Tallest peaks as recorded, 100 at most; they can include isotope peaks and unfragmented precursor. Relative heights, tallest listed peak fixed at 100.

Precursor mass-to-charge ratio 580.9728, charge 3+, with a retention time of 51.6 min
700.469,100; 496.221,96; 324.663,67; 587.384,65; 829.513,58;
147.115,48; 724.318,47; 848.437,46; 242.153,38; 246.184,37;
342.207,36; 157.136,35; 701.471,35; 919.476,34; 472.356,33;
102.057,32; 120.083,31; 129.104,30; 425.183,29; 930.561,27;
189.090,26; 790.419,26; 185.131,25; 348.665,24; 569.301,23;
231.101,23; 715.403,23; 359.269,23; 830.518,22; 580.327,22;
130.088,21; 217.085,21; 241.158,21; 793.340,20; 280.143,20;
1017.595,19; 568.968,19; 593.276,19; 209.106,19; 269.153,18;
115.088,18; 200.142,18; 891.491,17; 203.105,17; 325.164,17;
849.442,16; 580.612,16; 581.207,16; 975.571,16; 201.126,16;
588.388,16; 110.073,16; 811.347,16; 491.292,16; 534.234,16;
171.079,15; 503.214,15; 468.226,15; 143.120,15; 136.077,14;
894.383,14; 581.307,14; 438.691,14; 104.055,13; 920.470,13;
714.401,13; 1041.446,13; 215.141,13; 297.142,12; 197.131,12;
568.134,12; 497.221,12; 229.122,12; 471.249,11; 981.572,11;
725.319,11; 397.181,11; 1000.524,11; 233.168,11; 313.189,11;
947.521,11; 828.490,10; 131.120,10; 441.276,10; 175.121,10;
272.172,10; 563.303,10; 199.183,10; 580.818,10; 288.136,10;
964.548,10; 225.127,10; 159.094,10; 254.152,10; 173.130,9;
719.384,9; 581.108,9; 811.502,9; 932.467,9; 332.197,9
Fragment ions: 147.115 y1, 246.184 y2, 359.269 y3, 472.356 y4, 587.384 y5, 700.469 y6, 829.513 y7, 930.561 y8, 1017.595 y9, 217.085 b2, 425.183 b4, 496.221 b5, 593.276 b6, 297.142 b6²⁺, 724.318 b7, 811.347 b8, 1041.446 b10, 129.104 y1-H2O, 130.088 y1-NH3, 811.502 y7-H2O, 288.136 b6-H2O²⁺, 793.340 b8-H2O, 894.383 b9-H2O, 189.090 a2, 468.226 a5, 201.126 int ID-CO, 203.105 int TE-CO, 209.106 int AH, 229.122 int ID, 231.101 int TE, 280.143 int AHA, 342.207 int IDL, 441.276 int DLLV, 471.249 int EIDL, 102.057 imm E, 104.055 imm M, 110.073 imm H, 497.221 b5 M+1, 588.388 y5 M+1, 701.471 y6 M+1, 725.319 b7 M+1, 830.518 y7 M+1
Candidate peptides: {"SEAHAPMSTEIDLLVK": 0.99}
Monoisotopic mass: 1739.8764 Da; Cleavages seen: 13 of 15; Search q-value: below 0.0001; Precursor neutral mass: 1739.897 Da; Residues the ladder does not order: S1-E2, A3-H4

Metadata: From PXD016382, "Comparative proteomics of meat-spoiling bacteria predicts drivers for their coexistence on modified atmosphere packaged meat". Sample details: material: bacterial cells; medium: meat simulation medium; time: exponential growth phase. Proteins were cut into peptides with trypsin. Recorded with HCD fragmentation (instrument: Q Exactive HF-X).